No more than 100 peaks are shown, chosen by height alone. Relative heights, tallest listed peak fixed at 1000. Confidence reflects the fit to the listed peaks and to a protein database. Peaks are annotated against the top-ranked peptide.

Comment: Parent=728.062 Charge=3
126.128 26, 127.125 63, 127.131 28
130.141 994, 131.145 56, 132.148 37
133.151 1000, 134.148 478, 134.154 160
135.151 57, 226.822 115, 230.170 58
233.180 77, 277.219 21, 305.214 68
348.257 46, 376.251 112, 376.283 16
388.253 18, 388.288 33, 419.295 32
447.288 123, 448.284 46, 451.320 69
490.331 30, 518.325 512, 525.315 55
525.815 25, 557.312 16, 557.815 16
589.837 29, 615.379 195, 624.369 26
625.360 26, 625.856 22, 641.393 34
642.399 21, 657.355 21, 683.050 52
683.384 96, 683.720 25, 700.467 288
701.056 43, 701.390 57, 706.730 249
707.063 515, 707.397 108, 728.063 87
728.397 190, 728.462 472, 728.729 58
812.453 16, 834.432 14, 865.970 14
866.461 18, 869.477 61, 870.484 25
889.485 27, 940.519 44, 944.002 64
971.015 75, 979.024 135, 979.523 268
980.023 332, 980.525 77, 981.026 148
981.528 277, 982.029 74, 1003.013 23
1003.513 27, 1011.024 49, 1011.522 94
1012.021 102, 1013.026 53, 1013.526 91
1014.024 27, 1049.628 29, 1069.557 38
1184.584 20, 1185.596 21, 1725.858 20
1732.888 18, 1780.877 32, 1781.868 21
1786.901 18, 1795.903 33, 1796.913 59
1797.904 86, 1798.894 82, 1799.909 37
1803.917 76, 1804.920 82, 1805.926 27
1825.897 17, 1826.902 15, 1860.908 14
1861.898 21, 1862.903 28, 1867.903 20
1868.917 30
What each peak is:
- y1 +K[TMTpro], 451.320
- y2 +W[Trp->Kynurenin], 641.393
- y4 +GN, 812.453
- y5 +G, 869.477
- y6 +A, 940.519
- y7 +E, 1069.557
- y8 +D, 1184.584
- y10 2+ +NK[TMTpro], 865.970
- b4 2+, 557.312
- b6 2+ +EA, 657.355
- y2-NH3, 624.369
- b4-CH4SO, 1049.628
- precursor-CH4SO 3+, 706.730
- precursor 3+, 728.063
- intact tag, 305.214
- reporter, 126.128
- reporter, 127.125
- reporter, 127.131
- reporter, 130.141
- reporter, 131.145
- reporter, 132.148
- reporter, 133.151
- reporter, 134.148
- reporter, 134.154
- reporter, 135.151
- b4 2+ iso1, 557.815
- y2 iso1, 642.399
- precursor-CH4SO 3+ iso1, 707.063
- precursor-CH4SO 3+ iso2, 707.397
- precursor 3+ iso1, 728.397
- precursor 3+ iso2, 728.729
- y5 iso1, 870.484
- y8 iso1, 1185.596
Match: [TMTpro]-M[Oxidation]NK[TMTpro]DEAGGNW[Trp->Kynurenin]K[TMTpro]
Probability: 40%

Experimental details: The digesting enzyme was trypsin. Mass spectrometer: Orbitrap Fusion Lumos.